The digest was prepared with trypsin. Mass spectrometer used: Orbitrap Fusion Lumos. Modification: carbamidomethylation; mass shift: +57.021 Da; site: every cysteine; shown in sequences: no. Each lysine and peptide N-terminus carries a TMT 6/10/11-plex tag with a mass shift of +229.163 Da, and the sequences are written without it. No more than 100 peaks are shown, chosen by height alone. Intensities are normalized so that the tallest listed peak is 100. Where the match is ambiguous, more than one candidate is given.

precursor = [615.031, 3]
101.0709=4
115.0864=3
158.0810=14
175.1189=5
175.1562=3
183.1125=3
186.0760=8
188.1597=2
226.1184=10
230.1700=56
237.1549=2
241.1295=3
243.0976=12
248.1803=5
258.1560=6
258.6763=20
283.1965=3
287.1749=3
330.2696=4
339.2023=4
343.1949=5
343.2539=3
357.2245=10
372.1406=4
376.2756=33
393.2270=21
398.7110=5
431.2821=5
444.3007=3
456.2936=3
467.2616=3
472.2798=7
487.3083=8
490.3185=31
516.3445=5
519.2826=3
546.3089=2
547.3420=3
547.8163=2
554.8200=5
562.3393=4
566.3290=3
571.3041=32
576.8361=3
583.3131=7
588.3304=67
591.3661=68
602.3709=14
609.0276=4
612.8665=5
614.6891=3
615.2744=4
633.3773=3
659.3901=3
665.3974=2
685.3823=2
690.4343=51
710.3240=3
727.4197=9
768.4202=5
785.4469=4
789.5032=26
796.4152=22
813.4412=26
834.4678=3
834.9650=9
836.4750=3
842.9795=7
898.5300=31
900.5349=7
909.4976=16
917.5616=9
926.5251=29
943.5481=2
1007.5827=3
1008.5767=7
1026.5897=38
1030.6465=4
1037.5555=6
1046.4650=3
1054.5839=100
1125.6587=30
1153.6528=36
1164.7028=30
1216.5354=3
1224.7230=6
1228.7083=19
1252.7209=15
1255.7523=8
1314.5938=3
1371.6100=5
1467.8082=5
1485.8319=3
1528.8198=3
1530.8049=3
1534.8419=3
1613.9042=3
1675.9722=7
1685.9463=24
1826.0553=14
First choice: SRDPQLQVVTNK
Confidence in the match: firm
Next best: n/a
Modified residues: only the fixed ones
Formula: C74[13C]8H141N21[15N]2O24
Monoisotopic mass: 1842.0729 Da
Cleavages seen: 10 of 11
Order not fixed by the main ion series: S1-R2
Labelled peaks: b7 = 1054.5839, y3 = 591.3661, b3 = 588.3304, whole tag = 230.1700, y4 = 690.4343, a7 = 1026.5897, b8 = 1153.6528, y1 = 376.2756, b3-17 = 571.3041, a6 = 898.5300, y2 = 490.3185, a8 = 1125.6587, b6 = 926.5251, b5 = 813.4412, y5 = 789.5032, b5-17 = 796.4152, b6-17 = 909.4976, b9 = 1252.7209, int(PQ) = 226.1184, y6 = 917.5616, y9 = 1255.7523, y6-17 = 900.5349, b7-17 = 1037.5555, a9 = 1224.7230, b5-17^2+ = 398.7110, b4^2+ = 343.1949, b11 = 1467.8082, parent-18^3+ = 609.0276, y7 = 1030.6465, imm Q = 101.0709, a5 = 785.4469, int(PQL) = 339.2023, int(PQLQ) = 467.2616, b7-17^2+ = 519.2826, int(PQLQV) = 566.3290, int(PQLQVV) = 665.3974, b2^2+ = 237.1549, b4 = 685.3823